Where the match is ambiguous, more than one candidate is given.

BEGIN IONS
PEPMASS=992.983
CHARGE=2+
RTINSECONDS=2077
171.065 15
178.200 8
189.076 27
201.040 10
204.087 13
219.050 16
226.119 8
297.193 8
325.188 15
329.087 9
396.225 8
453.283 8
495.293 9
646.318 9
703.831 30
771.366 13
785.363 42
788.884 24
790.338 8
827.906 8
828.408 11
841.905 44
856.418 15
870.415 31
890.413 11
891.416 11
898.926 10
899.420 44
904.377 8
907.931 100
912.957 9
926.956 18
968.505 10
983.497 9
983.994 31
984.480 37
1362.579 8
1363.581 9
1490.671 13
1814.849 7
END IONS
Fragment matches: 790.338: y6 | 904.377: y7 | 1362.579: y11 | 1490.671: y12 | 1814.849: y16 | 907.931: y16++ | 396.225: b5 | 495.293: b6 | 968.505: b10 | 788.884: b15++ | 870.415: b16++ | 926.956: b17++ | 898.926: y16-H2O++ | 899.420: y16-NH3++ | 984.480: precursor-NH3++ | 226.119: int(PAG) | 325.188: int(VPAG) | 453.283: int(PAGVK) | 1363.581: y11 isotope
Best match: AVPAGVKTEDINHEDYLN [0.99]
Modifications: none
Molecular formula: C86H133N23O31
Explained intensity: 52%
Bond coverage: 10 of 17
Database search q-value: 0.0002

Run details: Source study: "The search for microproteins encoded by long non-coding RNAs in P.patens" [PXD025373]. The biological material was derived from Physcomitrium patens. Peptidomic mass spectrometry of the moss Physcomitrella patens was used to validate translation of small open reading frames predicted in long non-coding RNAs. Experimental condition: material: gametophore; extract: endogenous peptides. Digestion protocol: none (no protease). The spectra come from Q Exactive HF, and fragmentation was by HCD.